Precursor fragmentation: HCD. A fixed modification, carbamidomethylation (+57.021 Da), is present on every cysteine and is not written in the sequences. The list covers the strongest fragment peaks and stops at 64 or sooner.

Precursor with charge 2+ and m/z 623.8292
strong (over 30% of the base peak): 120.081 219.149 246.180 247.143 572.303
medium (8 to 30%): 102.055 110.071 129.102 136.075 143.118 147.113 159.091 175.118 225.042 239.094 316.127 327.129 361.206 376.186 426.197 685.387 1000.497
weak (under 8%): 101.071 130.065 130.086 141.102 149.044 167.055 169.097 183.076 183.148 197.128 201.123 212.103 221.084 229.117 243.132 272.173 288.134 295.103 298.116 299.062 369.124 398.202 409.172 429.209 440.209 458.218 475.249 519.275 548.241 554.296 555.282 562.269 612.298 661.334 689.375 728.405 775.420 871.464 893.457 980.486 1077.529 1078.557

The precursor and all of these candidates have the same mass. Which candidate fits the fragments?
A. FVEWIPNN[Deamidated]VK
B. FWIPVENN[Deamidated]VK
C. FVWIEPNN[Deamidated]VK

A (FVEWIPNN[Deamidated]VK). Count the b and y ions that match: 11 for A, 4 for B and 7 for C.

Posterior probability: 0.90
Peak labels: [(120.081, "F immonium"), (219.149, "a_2"), (572.303, "y_5"), (246.180, "y_2"), (247.143, "b_2"), (327.129, "internal PNN[Deamidated]"), (361.206, "y_3"), (129.102, "y_1-H2O"), (376.186, "b_3"), (147.113, "y_1"), (316.127, "internal EW"), (426.197, "internal PNN[Deamidated]V"), (102.055, "E immonium"), (685.387, "y_6"), (159.091, "W immonium"), (1000.497, "y_8"), (458.218, "y_4-NH3"), (298.116, "internal EW-H2O"), (229.117, "internal VE"), (130.086, "y_1-NH3"), (475.249, "y_4"), (212.103, "internal PN"), (562.269, "b_4"), (288.134, "internal EW-CO"), (201.123, "internal VE-CO"), (555.282, "y_5-NH3"), (871.464, "y_7"), (429.209, "internal EWI")]